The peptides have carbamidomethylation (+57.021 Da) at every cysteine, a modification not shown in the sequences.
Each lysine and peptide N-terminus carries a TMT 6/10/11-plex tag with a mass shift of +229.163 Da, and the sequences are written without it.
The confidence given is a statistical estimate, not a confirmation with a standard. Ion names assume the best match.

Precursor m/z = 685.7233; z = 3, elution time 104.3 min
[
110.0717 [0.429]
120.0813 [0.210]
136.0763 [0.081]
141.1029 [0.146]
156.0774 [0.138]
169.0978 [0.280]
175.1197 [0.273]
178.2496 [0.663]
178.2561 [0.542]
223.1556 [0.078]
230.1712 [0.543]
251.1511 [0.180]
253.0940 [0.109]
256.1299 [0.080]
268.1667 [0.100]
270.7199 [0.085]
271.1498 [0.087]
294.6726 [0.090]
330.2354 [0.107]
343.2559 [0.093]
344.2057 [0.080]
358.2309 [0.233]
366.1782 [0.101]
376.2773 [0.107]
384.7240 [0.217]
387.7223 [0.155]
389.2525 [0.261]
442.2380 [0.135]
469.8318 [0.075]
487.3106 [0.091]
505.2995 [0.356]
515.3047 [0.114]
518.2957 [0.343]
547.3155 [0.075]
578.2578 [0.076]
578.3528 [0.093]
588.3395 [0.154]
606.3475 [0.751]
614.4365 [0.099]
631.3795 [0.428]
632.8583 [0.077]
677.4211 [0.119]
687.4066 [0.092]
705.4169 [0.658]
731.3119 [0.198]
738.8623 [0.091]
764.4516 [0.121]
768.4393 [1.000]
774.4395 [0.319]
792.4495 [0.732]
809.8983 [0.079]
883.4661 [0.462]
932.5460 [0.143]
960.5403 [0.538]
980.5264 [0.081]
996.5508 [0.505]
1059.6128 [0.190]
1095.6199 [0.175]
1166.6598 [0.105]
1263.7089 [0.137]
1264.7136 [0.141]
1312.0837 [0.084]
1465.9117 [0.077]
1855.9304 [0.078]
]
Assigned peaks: 175.12 (y1), 389.25 (y3), 518.30 (y4), 631.38 (y5), 768.44 (y6), 384.72 (y6++), 883.47 (y7), 442.24 (y7++), 996.55 (y8), 1095.62 (y9), 1166.66 (y10), 1263.71 (y11), 358.23 (b1), 505.30 (b2), 606.35 (b3), 705.42 (b4), 792.45 (b5), 960.54 (b7), 1059.61 (b8), 588.34 (b3-H2O), 687.41 (b4-H2O), 774.44 (b5-H2O), 330.24 (a1), 578.35 (a3), 677.42 (a4), 764.45 (a5), 932.55 (a7), 141.10 (internal PA-CO), 169.10 (internal PA), 223.16 (internal HL-CO), 251.15 (internal HL), 253.09 (internal DH), 256.13 (internal SPA), 268.17 (internal PAV), 366.18 (internal LDH), 110.07 (imm(H)), 120.08 (imm(F)), 230.17 (intact tag), 1264.71 (y11 13C)
Best candidate: QFTVSPAVLDHLETLR
Probability: 99%
Formula: C90[13C]4H152N23[15N]O27
Calculated mass: 2054.1363 Da
Mass error: +5.7 ppm
Explained intensity: 76%
Backbone bonds with an ion: 14 of 15
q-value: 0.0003
From protein: Formylmethanofuran dehydrogenase subunit E region (Dhaf_2992, B8FYU2)
Residues: 95-110

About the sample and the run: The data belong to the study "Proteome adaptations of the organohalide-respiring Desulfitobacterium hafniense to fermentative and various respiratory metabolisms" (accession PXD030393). Material from Desulfitobacterium hafniense DCB-2 was analysed. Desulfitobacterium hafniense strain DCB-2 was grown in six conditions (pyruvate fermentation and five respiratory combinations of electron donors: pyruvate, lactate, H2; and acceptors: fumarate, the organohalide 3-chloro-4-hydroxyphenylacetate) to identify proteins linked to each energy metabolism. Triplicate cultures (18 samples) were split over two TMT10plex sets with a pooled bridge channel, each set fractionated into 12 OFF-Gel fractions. Conditions of this sample: strain: DCB-2; material: cells; extract: OFF-Gel peptide fraction; fraction: 05. Cleavage enzyme: trypsin. Acquired on Orbitrap Fusion Lumos with HCD.